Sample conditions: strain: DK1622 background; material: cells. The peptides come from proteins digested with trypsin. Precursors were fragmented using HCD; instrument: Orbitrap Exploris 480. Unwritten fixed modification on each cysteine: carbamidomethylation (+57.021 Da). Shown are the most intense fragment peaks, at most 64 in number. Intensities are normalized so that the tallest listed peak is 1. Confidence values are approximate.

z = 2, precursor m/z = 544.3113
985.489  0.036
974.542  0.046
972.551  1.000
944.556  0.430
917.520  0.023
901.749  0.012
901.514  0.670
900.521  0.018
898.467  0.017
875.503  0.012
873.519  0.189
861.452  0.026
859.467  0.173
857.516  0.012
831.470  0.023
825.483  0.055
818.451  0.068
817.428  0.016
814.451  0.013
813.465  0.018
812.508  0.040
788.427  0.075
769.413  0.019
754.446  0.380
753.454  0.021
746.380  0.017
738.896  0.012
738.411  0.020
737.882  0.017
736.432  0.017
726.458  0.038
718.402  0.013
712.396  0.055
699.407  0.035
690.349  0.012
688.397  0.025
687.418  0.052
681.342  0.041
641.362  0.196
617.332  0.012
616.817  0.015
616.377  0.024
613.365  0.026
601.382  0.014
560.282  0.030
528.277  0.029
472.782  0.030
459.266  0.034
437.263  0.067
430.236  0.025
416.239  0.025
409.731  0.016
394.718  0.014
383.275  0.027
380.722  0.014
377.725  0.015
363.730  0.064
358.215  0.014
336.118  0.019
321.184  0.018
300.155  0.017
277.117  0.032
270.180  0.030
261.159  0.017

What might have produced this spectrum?
ILREEIFAP
Posterior probability: 0.99

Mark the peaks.
261.159 int. IF
321.184 b5 2+
377.725 b6 2+
383.275 b3
528.277 int. LREE
613.365 a5
641.362 b5
736.432 b6-H2O
754.446 b6
861.452 y7
873.519 a7
901.514 b7
944.556 a8
972.551 b8
974.542 y8